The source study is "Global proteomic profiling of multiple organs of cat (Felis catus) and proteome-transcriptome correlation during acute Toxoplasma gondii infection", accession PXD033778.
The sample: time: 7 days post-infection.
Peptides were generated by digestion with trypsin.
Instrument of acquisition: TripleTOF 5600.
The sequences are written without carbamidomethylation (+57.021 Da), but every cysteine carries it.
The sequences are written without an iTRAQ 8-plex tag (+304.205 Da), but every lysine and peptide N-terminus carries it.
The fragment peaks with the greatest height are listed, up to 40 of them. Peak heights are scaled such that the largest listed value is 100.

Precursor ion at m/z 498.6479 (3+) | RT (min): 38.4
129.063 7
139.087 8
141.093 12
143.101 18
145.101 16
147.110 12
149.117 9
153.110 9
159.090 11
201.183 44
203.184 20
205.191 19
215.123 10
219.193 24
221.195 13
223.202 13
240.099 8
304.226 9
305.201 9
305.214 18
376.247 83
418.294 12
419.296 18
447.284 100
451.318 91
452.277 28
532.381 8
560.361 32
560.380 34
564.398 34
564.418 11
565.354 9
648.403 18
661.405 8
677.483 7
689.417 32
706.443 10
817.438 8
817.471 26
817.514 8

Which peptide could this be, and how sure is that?
AALEQLLK
Match probability: 0.90
Alternatives: -

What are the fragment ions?
305.214,cleaved tag
376.247,b1
419.296,a2
447.284,b2
451.318,y1
532.381,a3
560.380,b3
564.398,y2
677.483,y3
689.417,b4
817.471,b5

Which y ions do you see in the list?
y1, y2 and y3.

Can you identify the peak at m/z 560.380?
That peak, m/z 560.380, is b3: the first 3 residues (AAL), charge 1+.

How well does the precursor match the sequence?
With a calculated m/z of 498.6552, the error comes to -14.7 ppm.

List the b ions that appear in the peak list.
b1, b2, b3, b4 and b5.